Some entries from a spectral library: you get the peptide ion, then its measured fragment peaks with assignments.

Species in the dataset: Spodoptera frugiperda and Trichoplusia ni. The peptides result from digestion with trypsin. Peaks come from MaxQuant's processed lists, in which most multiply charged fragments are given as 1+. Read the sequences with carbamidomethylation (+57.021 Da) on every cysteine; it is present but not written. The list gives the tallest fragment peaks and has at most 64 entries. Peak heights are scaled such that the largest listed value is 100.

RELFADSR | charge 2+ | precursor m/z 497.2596
• 131.082 | 8
• 157.109 | 1 y1-18
• 158.092 | 2 y1-17
• 159.077 | 8
• 173.092 | 2
• 175.119 | 4 y1
• 200.140 | 12
• 201.088 | 2
• 228.135 | 3
• 230.114 | 2
• 241.131 | 1
• 245.125 | 2 y2-17
• 262.151 | 53 y2
• 294.148 | 2
• 399.235 | 1 b3
• 407.230 | 3
• 418.242 | 5
• 445.724 | 2
• 533.269 | 3
• 536.273 | 3
• 546.302 | 2 b4
• 571.342 | 2
• 617.342 | 3 b5
• 635.345 | 7
• 639.276 | 2
• 660.383 | 4
• 680.334 | 4
• 700.392 | 2
• 708.368 | 2 y6
• 715.344 | 8 b6-17
• 732.368 | 53 b6
• 749.350 | 2
• 764.390 | 3
• 767.371 | 15
• 771.429 | 6
• 819.379 | 1
• 835.423 | 8
• 837.412 | 6 y7
• 934.465 | 2
• 976.486 | 11
• 993.513 | 100 p
Estimated confidence: 99%